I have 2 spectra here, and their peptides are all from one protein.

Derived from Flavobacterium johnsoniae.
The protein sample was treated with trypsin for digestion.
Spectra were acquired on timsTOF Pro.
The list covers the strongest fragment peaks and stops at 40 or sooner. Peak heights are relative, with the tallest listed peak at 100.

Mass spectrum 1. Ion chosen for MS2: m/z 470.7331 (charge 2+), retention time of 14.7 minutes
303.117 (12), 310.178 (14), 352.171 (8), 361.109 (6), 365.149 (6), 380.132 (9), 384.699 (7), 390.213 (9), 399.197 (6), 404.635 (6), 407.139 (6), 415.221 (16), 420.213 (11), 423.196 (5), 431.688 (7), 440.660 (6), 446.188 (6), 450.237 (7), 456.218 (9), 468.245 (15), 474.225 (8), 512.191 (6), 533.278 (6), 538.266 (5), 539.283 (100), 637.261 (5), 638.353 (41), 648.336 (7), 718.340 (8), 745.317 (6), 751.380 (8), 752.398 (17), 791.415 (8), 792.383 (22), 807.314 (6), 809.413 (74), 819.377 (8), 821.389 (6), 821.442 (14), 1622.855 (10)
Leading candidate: MGNVAGTYK [confident, 99%]
Identified fragments: 303.12: b3, 310.18: y2, 450.24: y4-H2O, 468.25: y4, 539.28: y5, 638.35: y6, 752.40: y7, 791.42: y8-H2O, 792.38: y8-NH3, 809.41: y8

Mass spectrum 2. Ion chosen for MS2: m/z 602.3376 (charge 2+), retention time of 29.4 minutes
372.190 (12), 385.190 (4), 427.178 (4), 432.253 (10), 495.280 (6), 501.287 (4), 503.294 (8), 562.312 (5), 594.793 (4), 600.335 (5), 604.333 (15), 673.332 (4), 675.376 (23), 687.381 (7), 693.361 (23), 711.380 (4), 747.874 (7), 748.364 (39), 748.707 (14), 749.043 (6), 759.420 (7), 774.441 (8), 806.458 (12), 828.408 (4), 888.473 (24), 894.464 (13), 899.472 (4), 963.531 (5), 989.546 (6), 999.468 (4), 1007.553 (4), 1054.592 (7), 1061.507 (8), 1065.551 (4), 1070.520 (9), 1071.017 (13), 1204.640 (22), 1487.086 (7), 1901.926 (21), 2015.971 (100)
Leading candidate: ITTNVATALSGR [confident, 99%]
Identified fragments: 432.25: y4, 495.28: y10 2+, 503.29: y5, 600.34: b6, 604.33: y6, 675.38: y7, 774.44: y8, 888.47: y9, 989.55: y10

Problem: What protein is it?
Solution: TonB-linked outer membrane protein, SusC/RagA family (SAMN05444388_10231, A0A1M5IDF3).

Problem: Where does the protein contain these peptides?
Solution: ITTNVATALSGR (128-139), MGNVAGTYK (470-478).

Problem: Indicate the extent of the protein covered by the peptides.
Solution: 21 of 1058 residues, which is 2%.